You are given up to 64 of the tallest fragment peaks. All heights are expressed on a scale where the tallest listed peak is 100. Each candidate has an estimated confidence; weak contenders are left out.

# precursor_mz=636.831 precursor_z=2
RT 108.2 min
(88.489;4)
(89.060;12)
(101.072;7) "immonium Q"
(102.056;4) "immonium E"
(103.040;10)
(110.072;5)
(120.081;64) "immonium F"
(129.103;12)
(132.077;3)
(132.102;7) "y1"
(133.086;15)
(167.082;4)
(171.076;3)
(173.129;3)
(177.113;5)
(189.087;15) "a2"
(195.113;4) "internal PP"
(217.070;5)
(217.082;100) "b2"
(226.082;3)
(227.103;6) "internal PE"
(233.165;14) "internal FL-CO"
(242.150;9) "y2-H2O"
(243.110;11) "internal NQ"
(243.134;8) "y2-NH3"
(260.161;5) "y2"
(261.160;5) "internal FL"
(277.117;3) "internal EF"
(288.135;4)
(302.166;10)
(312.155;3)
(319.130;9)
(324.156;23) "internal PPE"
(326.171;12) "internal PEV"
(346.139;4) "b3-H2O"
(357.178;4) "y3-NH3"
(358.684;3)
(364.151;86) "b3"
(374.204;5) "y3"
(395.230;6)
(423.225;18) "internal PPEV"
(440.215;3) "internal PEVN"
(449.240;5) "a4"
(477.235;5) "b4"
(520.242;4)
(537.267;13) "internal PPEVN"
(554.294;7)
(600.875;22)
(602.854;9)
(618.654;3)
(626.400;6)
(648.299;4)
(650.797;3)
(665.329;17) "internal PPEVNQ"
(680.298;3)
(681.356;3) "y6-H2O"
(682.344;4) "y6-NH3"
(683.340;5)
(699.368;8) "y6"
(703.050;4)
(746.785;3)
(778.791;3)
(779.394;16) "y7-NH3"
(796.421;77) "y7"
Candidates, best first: {"SEFLPPEVNQL": 0.99}
Modified residues: none
Elemental formula: C58H89N13O19
Monoisotopic mass: 1271.6398 Da
Explained intensity: 74%
Bonds covered: 7 of 10
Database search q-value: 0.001
Organism: Homo sapiens
Residues whose order the peaks leave open: S1-E2, P6-V8

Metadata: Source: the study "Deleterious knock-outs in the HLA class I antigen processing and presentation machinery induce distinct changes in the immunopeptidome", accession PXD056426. organism=Homo sapiens. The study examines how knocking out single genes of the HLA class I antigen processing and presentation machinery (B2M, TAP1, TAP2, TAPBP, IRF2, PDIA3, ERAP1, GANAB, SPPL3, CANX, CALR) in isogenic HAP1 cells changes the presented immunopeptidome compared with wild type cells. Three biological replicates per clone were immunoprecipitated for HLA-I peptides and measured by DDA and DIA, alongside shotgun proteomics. Conditions of this sample: strain: HAP1; material: cultured cells; extract: HLA class I immunopeptides (W6/32 immunoprecipitation). No protease step here; the peptides were measured undigested. The spectra come from Q Exactive HF, and fragmentation was by HCD.